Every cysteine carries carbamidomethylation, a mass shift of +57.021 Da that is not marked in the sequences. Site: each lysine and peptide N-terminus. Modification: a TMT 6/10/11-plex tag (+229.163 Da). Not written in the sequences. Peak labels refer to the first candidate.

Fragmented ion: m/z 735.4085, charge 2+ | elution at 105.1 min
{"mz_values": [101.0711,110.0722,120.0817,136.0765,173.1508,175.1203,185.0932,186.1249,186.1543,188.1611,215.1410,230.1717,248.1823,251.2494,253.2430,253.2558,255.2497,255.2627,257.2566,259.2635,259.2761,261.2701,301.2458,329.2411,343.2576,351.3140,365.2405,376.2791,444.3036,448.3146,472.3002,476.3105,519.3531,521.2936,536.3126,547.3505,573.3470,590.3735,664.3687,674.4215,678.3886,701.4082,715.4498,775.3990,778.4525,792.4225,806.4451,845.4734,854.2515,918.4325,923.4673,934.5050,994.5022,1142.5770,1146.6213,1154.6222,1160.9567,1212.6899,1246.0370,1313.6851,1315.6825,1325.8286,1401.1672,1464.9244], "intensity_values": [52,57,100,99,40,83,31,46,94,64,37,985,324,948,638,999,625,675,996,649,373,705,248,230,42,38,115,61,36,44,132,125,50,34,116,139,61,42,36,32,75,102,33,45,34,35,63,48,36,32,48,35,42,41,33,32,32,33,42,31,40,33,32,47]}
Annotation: 376.2791 = y1, 536.3126 = y2, 664.3687 = y3, 792.4225 = y4, 923.4673 = y5, 994.5022 = y6, 329.2411 = b1, 476.3105 = b2, 547.3505 = b3, 678.3886 = b4, 806.4451 = b5, 934.5050 = b6, 775.3990 = y4-NH3, 301.2458 = a1, 448.3146 = a2, 519.3531 = a3, 778.4525 = a5, 101.0711 = immonium Q, 120.0817 = immonium F, 230.1717 = whole tag
Leading candidate: VFAMQQCK (good, 90%)
Modified residues: only the fixed ones; Formula: C59[13C]8H110N14[15N]2O16S2; Calculated mass: 1468.7936 Da; Precursor mass error: +6.0 ppm; Intensity explained: 23%

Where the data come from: Taxon: Mytilus galloprovincialis. Experimental condition: material: oocytes; multiplexed conditions: seawater control, DMSO 1.5 M, ethylene glycol 1.5 M, each cryoprotectant with flash freezing or monitored slow freezing; fraction: 8. Peptides were produced with trypsin as the protease. Instrument for these spectra: LTQ Orbitrap Elite.